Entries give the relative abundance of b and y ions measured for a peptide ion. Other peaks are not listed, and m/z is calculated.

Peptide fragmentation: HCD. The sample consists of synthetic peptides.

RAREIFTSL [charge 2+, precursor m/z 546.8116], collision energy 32
[132.102, 0.430] "y1"
[219.134, 1.000] "y2"
[257.148, 0.720] "b4^2"
[313.690, 0.250] "b5^2"
[320.182, 0.170] "y3"
[384.247, 0.150] "b3"
[387.224, 0.360] "b6^2"
[437.748, 0.370] "b7^2"
[468.761, 0.060] "y8^2"
[481.264, 0.790] "b8^2"
[513.289, 0.070] "b4"
[936.515, 0.140] "y8"

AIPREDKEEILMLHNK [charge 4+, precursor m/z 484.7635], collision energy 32
[131.081, 0.010] "y2^2"
[147.113, 0.150] "y1"
[185.128, 0.280] "b2"
[199.611, 0.040] "y3^2"
[256.153, 0.030] "y4^2"
[261.156, 0.360] "y2"
[321.673, 0.050] "y5^2"
[398.215, 0.420] "y3"
[457.243, 0.020] "y11^3"
[470.248, 0.030] "b8^2"
[500.257, 0.080] "y12^3"
[511.299, 0.340] "y4"
[534.770, 0.070] "b9^2"
[563.800, 0.030] "y9^2"
[567.325, 0.030] "b5"
[584.642, 1.000] "y14^3"
[591.312, 0.070] "b10^2"
[597.314, 0.020] "b15^3"
[622.336, 0.050] "y15^3"
[627.847, 0.020] "y10^2"
[642.339, 0.500] "y5"
[647.854, 0.020] "b11^2"
[682.352, 0.040] "b6"
[713.374, 0.010] "b12^2"
[755.423, 0.410] "y6"
[810.447, 0.020] "b7"
[868.507, 0.100] "y7"
[1126.593, 0.010] "y9"

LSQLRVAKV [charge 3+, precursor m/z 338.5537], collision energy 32
[118.086, 0.474] "y1"
[201.123, 0.079] "b2"
[246.181, 0.434] "y2"
[317.218, 0.132] "y3"
[329.182, 0.171] "b3"
[349.221, 0.145] "b6^2"
[407.269, 0.105] "y7^2"
[450.785, 0.303] "y8^2"
[572.388, 0.197] "y5"
[685.472, 1.000] "y6"
[697.436, 0.211] "b6"
[813.531, 0.092] "y7"

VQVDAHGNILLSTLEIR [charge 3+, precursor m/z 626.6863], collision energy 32
[175.119, 0.160] "y1"
[228.134, 0.410] "b2"
[288.203, 0.210] "y2"
[327.203, 0.030] "b3"
[411.199, 0.170] "b8^2"
[417.246, 0.130] "y3"
[467.741, 0.160] "b9^2"
[524.283, 0.020] "b10^2"
[530.330, 0.140] "y4"
[631.377, 0.270] "y5"
[650.326, 0.030] "b6"
[683.396, 0.110] "y12^2"
[707.347, 0.180] "b7"
[718.409, 1.000] "y6"
[718.915, 0.110] "y13^2"
[776.428, 0.110] "y14^2"
[821.390, 0.250] "b8"
[825.962, 0.310] "y15^2"
[831.493, 0.850] "y7"
[934.474, 0.450] "b9"
[944.578, 0.280] "y8"
[1047.558, 0.190] "b10"
[1057.662, 0.030] "y9"
[1160.642, 0.030] "b11"
[1171.704, 0.030] "y10"
[1228.726, 0.140] "y11"

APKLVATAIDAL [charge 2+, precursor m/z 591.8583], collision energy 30
[132.102, 0.450] "y1"
[169.097, 0.170] "b2"
[203.139, 0.590] "y2"
[318.166, 0.170] "y3"
[341.218, 0.090] "b7^2"
[376.737, 0.350] "b8^2"
[410.276, 0.090] "b4"
[490.792, 0.880] "b10^2"
[509.345, 0.400] "b5"
[526.311, 0.160] "b11^2"
[580.382, 0.290] "b6"
[681.429, 0.420] "b7"
[752.466, 1.000] "b8"
[865.551, 0.320] "b9"
[980.578, 0.450] "b10"
[1051.615, 0.240] "b11"

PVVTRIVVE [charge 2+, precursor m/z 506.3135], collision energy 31
[148.060, 0.270] "y1"
[197.128, 0.490] "b2"
[247.129, 0.200] "y2"
[277.176, 0.060] "b5^2"
[296.197, 0.060] "b3"
[333.719, 0.170] "b6^2"
[383.253, 0.390] "b7^2"
[432.787, 0.170] "b8^2"
[553.346, 0.040] "b5"
[615.382, 0.040] "y5"
[666.430, 0.080] "b6"
[716.430, 0.260] "y6"
[765.498, 0.250] "b7"
[815.499, 1.000] "y7"
[864.567, 0.100] "b8"
[914.567, 0.280] "y8"

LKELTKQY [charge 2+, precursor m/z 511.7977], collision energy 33
[182.081, 0.400] "y1"
[242.186, 0.500] "b2"
[310.140, 0.280] "y2"
[371.229, 0.460] "b3"
[421.261, 0.090] "b7^2"
[438.235, 0.450] "y3"
[455.256, 0.830] "y7^2"
[484.313, 0.090] "b4"
[539.282, 0.340] "y4"
[585.361, 0.130] "b5"
[652.366, 0.340] "y5"
[713.456, 0.210] "b6"
[781.409, 1.000] "y6"
[841.514, 0.060] "b7"
[909.504, 0.200] "y7"

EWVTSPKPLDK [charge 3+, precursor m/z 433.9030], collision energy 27
[147.113, 0.120] "y1"
[236.642, 0.020] "y4^2"
[262.140, 0.060] "y2"
[300.689, 0.020] "y5^2"
[316.129, 0.020] "b2"
[349.216, 0.520] "y6^2"
[375.224, 0.020] "y3"
[392.732, 0.740] "y7^2"
[443.256, 1.000] "y8^2"
[472.277, 0.270] "y4"
[492.790, 0.900] "y9^2"
[585.830, 0.030] "y10^2"
[600.372, 0.040] "y5"
[697.424, 0.310] "y6"
[784.456, 0.130] "y7"
[885.504, 0.050] "y8"

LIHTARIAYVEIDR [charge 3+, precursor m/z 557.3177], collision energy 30
[175.119, 0.121] "y1"
[227.175, 0.045] "b2"
[346.714, 0.045] "b6^2"
[364.234, 0.136] "b3"
[403.230, 0.061] "y3"
[438.774, 0.061] "b8^2"
[520.306, 0.061] "b9^2"
[532.273, 0.076] "y4"
[603.336, 0.151] "y10^2"
[631.341, 0.106] "y5"
[634.362, 0.030] "b11^2"
[653.859, 0.712] "y11^2"
[722.389, 1.000] "y12^2"
[778.931, 0.091] "y13^2"
[794.404, 0.076] "y6"